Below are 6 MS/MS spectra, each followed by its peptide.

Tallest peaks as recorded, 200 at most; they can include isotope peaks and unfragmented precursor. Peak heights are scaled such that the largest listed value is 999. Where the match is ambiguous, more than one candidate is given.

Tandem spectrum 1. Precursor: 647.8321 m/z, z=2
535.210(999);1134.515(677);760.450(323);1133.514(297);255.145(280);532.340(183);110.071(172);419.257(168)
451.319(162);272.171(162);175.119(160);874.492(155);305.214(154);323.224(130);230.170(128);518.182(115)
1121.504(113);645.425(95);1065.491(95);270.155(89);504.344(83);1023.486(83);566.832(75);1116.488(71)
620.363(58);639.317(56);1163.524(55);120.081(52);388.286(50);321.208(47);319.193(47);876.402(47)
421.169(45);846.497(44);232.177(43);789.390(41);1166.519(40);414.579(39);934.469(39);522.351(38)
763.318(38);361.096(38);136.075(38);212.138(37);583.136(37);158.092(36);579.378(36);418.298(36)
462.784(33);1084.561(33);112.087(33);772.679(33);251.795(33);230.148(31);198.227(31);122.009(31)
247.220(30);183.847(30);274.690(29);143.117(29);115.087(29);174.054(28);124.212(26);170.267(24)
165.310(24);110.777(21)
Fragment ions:
| m/z | ion |
|---|---|
| 175.119 | y1 +R |
| 272.171 | y2 +P |
| 421.169 | y3 +C[+45.9877] |
| 535.210 | y4 +N |
| 763.318 | y6 +LD |
| 876.402 | y7 +I |
| 419.257 | b1 +[+304.2071]-N |
| 532.340 | b2 +I |
| 645.425 | b3 +L |
| 760.450 | b4 +D |
| 874.492 | b5 +N |
| 1023.486 | b6 +C[+45.9877] |
| 158.092 | y1-NH3 |
| 255.145 | y2-NH3 |
| 518.182 | y4-NH3 |
| 504.344 | a2 |
| 846.497 | a5 |
| 639.317 | prec-NH3^2+ |
| 361.096 | internal-NC[+45.9877]P |
| 112.087 | R-NH3 immonium |
| 305.214 | cleaved tag |
Peptide call: [+304.2071]-NILDNC[+45.9877]PR
Chance of being right: 90%

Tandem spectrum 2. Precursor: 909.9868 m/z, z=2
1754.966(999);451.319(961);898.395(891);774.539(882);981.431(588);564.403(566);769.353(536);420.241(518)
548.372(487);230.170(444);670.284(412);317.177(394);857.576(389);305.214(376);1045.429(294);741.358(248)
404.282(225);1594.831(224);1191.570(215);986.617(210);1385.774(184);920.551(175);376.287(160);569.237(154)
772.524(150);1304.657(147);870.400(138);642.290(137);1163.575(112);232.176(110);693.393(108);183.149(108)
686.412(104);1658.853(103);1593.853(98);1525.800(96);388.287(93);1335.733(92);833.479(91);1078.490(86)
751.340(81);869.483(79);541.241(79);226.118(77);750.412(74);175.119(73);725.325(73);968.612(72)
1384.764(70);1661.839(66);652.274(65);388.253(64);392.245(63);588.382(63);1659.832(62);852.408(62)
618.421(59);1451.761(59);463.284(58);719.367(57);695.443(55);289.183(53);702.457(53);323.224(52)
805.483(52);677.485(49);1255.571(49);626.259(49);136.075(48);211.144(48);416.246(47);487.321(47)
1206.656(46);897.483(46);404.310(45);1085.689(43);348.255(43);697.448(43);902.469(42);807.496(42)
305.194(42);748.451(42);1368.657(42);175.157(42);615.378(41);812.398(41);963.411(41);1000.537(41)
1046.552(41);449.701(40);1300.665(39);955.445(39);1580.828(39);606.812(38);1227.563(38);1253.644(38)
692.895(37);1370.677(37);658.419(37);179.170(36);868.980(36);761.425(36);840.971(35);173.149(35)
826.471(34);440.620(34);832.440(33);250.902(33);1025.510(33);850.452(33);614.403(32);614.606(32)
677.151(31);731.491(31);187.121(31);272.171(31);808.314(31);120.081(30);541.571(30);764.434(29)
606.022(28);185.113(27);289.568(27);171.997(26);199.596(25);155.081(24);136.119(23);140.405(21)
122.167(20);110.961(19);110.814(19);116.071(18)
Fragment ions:
| m/z | ion |
|---|---|
| 451.319 | y1 +K[+304.2071] |
| 564.403 | y2 +L |
| 677.485 | y3 +I |
| 774.539 | y4 +P |
| 420.241 | b1 +[+304.2071]-D |
| 569.237 | b2 +C[+45.9877] |
| 670.284 | b3 +T |
| 769.353 | b4 +V |
| 898.395 | b5 +E |
| 1045.429 | b6 +M[+15.9949] |
| 1255.571 | b8 +PI |
| 1368.657 | b9 +L |
| 857.576 | y5-CH4SO |
| 986.617 | y6-CH4SO |
| 1085.689 | y7-CH4SO |
| 1335.733 | y9-CH4SO |
| 652.274 | b3-H2O |
| 751.340 | b4-H2O |
| 981.431 | b6-CH4SO |
| 1078.490 | b7-CH4SO |
| 1191.570 | b8-CH4SO |
| 1304.657 | b9-CH4SO |
| 392.245 | a1 |
| 541.241 | a2 |
| 642.290 | a3 |
| 741.358 | a4 |
| 870.400 | a5 |
| 1227.563 | a8 |
| 305.214 | cleaved tag |
Peptide call: [+304.2071]-DC[+45.9877]TVEM[+15.9949]PILK[+304.2071]
Chance of being right: 90%

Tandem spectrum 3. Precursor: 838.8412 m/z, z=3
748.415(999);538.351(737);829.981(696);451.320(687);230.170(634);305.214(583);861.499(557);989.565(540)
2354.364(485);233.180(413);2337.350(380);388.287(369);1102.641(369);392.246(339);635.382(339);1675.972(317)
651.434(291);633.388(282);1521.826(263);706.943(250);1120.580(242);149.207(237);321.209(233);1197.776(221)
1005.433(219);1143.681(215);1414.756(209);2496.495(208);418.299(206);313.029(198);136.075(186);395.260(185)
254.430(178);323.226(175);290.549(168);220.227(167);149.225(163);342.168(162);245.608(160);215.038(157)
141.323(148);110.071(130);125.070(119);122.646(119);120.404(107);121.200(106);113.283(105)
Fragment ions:
| m/z | ion |
|---|---|
| 451.320 | y1 +K(tmtpro) |
| 538.351 | y2 +S |
| 651.434 | y3 +I |
| 1197.776 | y5 +NK(tmtpro) |
| 706.943 | y7^2+ +TN |
| 392.246 | b1 +(tmtpro)-S |
| 633.388 | b3 +LQ |
| 748.415 | b4 +D |
| 861.499 | b5 +L |
| 989.565 | b6 +Q |
| 1102.641 | b7 +L |
| 1414.756 | b10-NH3 |
| 305.214 | cleaved tag |
Peptide call: (tmtpro)-SLQDLQLTNNK(tmtpro)ISK(tmtpro)
Chance of being right: 99%
Chemical formula: C92[13C]21H195N23[15N]6O33
Monoisotopic mass: 2513.4999 Da
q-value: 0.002

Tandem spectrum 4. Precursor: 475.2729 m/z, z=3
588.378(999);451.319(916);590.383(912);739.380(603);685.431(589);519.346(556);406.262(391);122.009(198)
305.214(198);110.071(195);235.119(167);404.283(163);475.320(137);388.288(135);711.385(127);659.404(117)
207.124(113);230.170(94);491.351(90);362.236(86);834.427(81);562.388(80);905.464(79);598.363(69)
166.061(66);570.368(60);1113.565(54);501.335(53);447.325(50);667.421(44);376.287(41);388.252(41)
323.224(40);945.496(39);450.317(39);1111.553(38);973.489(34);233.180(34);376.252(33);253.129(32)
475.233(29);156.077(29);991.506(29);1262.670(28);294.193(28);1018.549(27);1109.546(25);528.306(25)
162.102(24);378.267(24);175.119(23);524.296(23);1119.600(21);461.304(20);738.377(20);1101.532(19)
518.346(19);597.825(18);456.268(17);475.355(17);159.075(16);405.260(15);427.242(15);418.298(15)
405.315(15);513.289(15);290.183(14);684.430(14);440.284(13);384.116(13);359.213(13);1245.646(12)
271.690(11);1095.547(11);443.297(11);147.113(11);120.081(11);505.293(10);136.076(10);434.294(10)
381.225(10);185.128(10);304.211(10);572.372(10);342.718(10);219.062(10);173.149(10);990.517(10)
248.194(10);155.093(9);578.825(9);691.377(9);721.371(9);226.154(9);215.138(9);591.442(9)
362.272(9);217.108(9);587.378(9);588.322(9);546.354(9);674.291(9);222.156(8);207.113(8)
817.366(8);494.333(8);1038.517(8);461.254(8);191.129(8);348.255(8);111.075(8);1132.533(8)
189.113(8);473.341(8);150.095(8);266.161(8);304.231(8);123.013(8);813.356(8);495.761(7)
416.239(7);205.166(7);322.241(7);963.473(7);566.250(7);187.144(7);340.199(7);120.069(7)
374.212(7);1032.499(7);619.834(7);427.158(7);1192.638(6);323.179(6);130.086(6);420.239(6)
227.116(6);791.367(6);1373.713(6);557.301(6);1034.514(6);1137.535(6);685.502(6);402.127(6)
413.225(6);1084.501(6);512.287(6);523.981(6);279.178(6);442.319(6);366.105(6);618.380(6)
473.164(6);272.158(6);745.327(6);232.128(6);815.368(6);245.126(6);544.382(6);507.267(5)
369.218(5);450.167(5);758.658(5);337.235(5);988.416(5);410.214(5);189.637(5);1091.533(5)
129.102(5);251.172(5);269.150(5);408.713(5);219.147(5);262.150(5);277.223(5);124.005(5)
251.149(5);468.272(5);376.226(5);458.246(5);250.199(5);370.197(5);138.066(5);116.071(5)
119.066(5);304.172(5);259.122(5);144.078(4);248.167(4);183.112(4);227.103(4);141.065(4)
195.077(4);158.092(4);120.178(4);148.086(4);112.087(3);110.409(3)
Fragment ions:
| m/z | ion |
|---|---|
| 451.319 | y1 +K[+304.2071] |
| 588.378 | y2 +H |
| 685.431 | y3 +P |
| 834.427 | y4 +C[+45.9877] |
| 905.464 | y5 +A |
| 1018.549 | y6 +I |
| 406.262 | b1 +[+304.2071]-T |
| 519.346 | b2 +I |
| 590.383 | b3 +A |
| 739.380 | b4 +C[+45.9877] |
| 973.489 | b6 +PH |
| 434.294 | y1-NH3 |
| 570.368 | y2-H2O |
| 667.421 | y3-H2O |
| 501.335 | b2-H2O |
| 572.372 | b3-H2O |
| 721.371 | b4-H2O |
| 378.267 | a1 |
| 491.351 | a2 |
| 562.388 | a3 |
| 711.385 | a4 |
| 945.496 | a6 |
| 185.128 | internal-IA |
| 207.124 | internal-PH-CO |
| 235.119 | internal-PH |
| 384.116 | internal-C[+45.9877]PH |
| 110.071 | H immonium |
| 305.214 | cleaved tag |
| 111.075 | H immonium iso1 |
Peptide call: [+304.2071]-TIAC[+45.9877]PHK[+304.2071]
Chance of being right: 90%

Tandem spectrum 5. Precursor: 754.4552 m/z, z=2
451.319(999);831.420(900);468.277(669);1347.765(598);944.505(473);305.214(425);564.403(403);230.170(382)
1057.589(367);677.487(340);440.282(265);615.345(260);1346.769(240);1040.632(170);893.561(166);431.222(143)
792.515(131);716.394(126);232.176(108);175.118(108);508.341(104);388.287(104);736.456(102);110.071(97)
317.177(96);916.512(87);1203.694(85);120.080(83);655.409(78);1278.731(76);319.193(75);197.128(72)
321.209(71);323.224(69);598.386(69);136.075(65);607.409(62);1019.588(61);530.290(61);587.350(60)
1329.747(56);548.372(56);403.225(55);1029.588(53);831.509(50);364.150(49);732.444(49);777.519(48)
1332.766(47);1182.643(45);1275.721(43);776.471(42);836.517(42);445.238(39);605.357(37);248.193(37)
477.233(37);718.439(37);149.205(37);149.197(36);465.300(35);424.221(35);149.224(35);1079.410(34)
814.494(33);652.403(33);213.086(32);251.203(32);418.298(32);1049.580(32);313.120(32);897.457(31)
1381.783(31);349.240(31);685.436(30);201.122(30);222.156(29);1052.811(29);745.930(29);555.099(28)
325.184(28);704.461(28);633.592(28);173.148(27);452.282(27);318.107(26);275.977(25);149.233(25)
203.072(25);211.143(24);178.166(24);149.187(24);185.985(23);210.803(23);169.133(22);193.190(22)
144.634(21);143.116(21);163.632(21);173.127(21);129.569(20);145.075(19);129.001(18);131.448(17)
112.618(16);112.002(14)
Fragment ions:
| m/z | ion |
|---|---|
| 451.319 | y1 +K(tmtpro) |
| 564.403 | y2 +I |
| 677.487 | y3 +I |
| 792.515 | y4 +D |
| 893.561 | y5 +T |
| 1040.632 | y6 +F |
| 468.277 | b1 +(tmtpro)-Y |
| 615.345 | b2 +F |
| 716.394 | b3 +T |
| 831.420 | b4 +D |
| 944.505 | b5 +I |
| 1057.589 | b6 +I |
| 440.282 | a1 |
| 587.350 | a2 |
| 916.512 | a5 |
| 1029.588 | a6 |
| 364.150 | internal-FTD |
| 477.233 | internal-FTDI |
| 120.080 | F immonium |
| 136.075 | Y immonium |
| 305.214 | cleaved tag |
Peptide call: (tmtpro)-YFTDIIK(tmtpro)
Chance of being right: 99%
Chemical formula: C60[13C]14H116N10[15N]4O18
Monoisotopic mass: 1506.8943 Da
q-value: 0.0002

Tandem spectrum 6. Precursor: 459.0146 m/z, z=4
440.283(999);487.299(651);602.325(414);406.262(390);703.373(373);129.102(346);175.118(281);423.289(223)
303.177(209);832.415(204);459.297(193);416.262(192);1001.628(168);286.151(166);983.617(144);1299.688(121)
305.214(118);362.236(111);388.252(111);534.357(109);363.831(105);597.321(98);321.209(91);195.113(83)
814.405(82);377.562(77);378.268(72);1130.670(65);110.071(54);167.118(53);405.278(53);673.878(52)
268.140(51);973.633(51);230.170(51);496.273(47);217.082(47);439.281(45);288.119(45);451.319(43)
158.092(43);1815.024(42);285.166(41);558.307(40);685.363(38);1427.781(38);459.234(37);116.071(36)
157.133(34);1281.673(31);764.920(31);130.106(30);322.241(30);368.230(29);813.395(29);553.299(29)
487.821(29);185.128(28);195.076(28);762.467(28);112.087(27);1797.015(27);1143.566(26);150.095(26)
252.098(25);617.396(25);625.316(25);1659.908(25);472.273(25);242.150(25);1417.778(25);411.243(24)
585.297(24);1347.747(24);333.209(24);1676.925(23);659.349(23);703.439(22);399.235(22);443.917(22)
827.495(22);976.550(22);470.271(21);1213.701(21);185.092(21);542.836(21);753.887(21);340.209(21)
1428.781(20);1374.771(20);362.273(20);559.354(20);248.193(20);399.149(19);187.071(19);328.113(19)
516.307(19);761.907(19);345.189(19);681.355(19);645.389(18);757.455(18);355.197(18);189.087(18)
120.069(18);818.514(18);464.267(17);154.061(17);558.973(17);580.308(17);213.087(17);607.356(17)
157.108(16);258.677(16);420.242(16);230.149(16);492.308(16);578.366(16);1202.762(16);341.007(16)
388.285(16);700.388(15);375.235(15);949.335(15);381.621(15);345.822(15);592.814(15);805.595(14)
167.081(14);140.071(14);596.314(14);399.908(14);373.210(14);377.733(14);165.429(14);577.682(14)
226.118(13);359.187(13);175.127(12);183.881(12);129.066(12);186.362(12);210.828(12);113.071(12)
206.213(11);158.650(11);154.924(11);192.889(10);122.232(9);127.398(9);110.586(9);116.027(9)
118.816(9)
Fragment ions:
| m/z | ion |
|---|---|
| 175.118 | y1 +R |
| 303.177 | y2 +Q |
| 416.262 | y3 +I |
| 487.299 | y4 +A |
| 602.325 | y5 +D |
| 703.373 | y6 +T |
| 832.415 | y7 +E |
| 1427.781 | y9 +K(tmtpro)Y |
| 406.262 | b1 +(tmtpro)-T |
| 1001.628 | b3 +K(tmtpro)Y |
| 1130.670 | b4 +E |
| 673.878 | b6^2+ +TD |
| 1417.778 | b7 +A |
| 157.108 | y1-H2O |
| 158.092 | y1-NH3 |
| 285.166 | y2-H2O |
| 286.151 | y2-NH3 |
| 399.235 | y3-NH3 |
| 470.271 | y4-NH3 |
| 585.297 | y5-NH3 |
| 685.363 | y6-H2O |
| 814.405 | y7-H2O |
| 983.617 | b3-H2O |
| 492.308 | b3-H2O^2+ |
| 1213.701 | b5-H2O |
| 607.356 | b5-H2O^2+ |
| 700.388 | b7-H2O^2+ |
| 378.268 | a1 |
| 973.633 | a3 |
| 157.133 | internal-AI-CO |
| 185.128 | internal-AI |
| 187.071 | internal-DA |
| 189.087 | internal-TD-CO |
| 217.082 | internal-TD |
| 242.150 | internal-IQ |
| 288.119 | internal-TDA |
| 112.087 | R-NH3 immonium |
| 305.214 | cleaved tag |
| 1428.781 | y9 iso1 |
Peptide call: (tmtpro)-TK(tmtpro)YETDAIQR
Chance of being right: 99%
Chemical formula: C68[13C]14H135N17[15N]4O25
Monoisotopic mass: 1832.0289 Da
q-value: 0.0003

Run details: The biological source of the sample is Mus musculus. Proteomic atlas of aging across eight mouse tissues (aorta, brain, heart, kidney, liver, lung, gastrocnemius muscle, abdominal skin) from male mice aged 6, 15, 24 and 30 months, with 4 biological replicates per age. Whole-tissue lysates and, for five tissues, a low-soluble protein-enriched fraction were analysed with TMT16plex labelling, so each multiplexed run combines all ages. The peptides result from digestion with trypsin. Instrument for these spectra: Orbitrap Fusion Lumos.